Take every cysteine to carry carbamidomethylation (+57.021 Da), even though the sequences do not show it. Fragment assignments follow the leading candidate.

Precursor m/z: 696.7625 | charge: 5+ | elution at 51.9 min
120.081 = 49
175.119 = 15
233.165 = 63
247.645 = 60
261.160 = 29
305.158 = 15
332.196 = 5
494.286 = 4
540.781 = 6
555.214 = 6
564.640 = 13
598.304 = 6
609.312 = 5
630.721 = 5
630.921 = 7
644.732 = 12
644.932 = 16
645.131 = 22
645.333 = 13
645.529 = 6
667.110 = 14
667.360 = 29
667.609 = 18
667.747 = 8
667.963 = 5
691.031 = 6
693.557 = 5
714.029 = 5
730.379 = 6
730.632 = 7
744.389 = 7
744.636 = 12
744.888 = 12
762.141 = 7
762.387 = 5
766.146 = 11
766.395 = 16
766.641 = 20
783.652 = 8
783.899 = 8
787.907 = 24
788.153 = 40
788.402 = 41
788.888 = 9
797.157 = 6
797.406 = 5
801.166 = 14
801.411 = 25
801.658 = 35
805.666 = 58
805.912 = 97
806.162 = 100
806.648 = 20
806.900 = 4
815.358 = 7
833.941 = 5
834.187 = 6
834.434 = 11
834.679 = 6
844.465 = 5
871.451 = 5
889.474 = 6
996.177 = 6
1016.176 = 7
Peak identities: 175.119 y1 +R; 494.286 y3 +YR; 247.645 y3++; 609.312 y4 +D; 305.158 y4++; 564.640 y14+++; 714.029 y17+++ +FWD; 644.732 y27^5; 261.160 b2 +FL; 332.196 b3 +A; 744.389 b13++; 996.177 b26+++; 233.165 a2; 120.081 imm(F); 644.932 y27^5 iso1; 645.131 y27^5 iso2; 645.333 y27^5 iso3; 744.888 b13++ iso1
Candidates: {"FLASSGHDQRLKFWDMAQLRAVVVDDYRR": "probable, 90%"}
Modified residues: none; Molecular formula: C155H239N47O43S; Theoretical neutral mass: 3478.7681 Da; Share of listed intensity explained: 32%; Bonds covered: 8 of 28; Organism: Homo sapiens; Order not shown by the fragments: F1-L2, S4-K12, W14-D15, M16-D25, Y27-R28

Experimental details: The material is from Homo sapiens. enzyme=trypsin. Note that fragmentation was by HCD.